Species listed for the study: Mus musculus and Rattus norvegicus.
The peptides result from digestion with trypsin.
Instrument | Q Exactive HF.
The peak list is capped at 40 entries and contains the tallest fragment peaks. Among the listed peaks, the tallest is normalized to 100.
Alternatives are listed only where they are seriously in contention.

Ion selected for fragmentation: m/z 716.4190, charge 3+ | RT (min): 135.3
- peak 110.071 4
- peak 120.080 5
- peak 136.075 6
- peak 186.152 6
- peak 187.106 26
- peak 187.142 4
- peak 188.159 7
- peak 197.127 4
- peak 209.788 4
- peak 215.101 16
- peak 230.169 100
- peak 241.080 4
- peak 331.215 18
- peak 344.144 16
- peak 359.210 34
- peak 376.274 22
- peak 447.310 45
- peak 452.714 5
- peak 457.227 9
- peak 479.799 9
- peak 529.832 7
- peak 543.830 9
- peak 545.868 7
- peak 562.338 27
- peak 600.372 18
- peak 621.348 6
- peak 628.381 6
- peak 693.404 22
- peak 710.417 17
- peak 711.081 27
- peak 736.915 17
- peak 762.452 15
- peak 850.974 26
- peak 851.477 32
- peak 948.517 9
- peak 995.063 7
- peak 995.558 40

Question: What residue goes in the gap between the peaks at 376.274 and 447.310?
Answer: The spacing comes out at 71.036. That corresponds to alanine (A), residue mass 71.037.

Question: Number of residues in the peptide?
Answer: It contains 13 residues.

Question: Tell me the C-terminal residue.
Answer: That is lysine (K).

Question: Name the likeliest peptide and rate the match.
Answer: (tmt)-ELK(tmt)EQLGESIDAK(tmt) (0.99)

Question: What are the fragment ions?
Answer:
230.169	cleaved tag
331.215	a1
359.210	b1
376.274	y1
447.310	y2
479.799	b4++
543.830	b5++
562.338	y3
600.372	b6++
693.404	b8++
710.417	p-H2O+++
736.915	b9++
762.452	y5
850.974	b11++
851.477	b11++ iso1
948.517	y7

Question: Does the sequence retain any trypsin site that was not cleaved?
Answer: 1 altogether: after K3.

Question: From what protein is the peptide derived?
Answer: Nucleolar RNA helicase 2 (Ddx21, Q9JIK5, Mus musculus), residues 728 to 740 (other genes whose proteins hold it: 2).